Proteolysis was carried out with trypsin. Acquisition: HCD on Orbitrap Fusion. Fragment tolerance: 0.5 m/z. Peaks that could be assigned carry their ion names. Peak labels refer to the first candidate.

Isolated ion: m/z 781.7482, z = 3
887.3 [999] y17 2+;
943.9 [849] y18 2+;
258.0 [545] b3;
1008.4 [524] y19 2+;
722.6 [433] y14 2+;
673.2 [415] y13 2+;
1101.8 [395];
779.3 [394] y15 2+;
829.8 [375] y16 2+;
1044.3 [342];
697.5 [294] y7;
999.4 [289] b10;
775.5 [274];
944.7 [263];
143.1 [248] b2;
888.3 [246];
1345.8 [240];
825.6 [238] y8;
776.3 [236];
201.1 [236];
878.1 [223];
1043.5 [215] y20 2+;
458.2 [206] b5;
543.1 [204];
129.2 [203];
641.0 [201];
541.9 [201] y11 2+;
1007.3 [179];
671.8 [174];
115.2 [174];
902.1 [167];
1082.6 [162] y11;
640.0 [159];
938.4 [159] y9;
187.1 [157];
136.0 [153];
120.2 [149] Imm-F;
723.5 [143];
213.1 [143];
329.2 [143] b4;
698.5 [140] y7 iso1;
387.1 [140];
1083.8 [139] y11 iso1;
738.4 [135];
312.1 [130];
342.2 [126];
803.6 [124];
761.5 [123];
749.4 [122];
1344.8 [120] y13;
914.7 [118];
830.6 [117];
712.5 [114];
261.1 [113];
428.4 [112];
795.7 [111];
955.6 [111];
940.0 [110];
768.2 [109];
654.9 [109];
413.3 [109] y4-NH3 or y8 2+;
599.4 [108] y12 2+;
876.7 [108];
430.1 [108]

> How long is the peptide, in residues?
23 amino acid residues.

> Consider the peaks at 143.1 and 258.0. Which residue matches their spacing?
Taking the difference yields 114.9, in agreement with aspartate (D), residue mass 115.0.

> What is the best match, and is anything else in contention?
AADAELDTLVFDGSLKGPLSAPR (0.99)

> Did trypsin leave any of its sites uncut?
Missed cleavage count: 1; located after K16.

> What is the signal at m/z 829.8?
Peak m/z 829.8 -> y16 2+: the last 16 residues (TLVFDGSLKGPLSAPR), charge 2+.

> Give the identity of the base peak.
m/z 887.3 is assigned as y17 2+, that is, the last 17 residues (DTLVFDGSLKGPLSAPR), charge 2+.

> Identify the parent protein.
Translocation/assembly module TamB (KEC54_15540, A0AAX3WBJ2), residues 377 to 399; number of other genes with the same peptide: 1.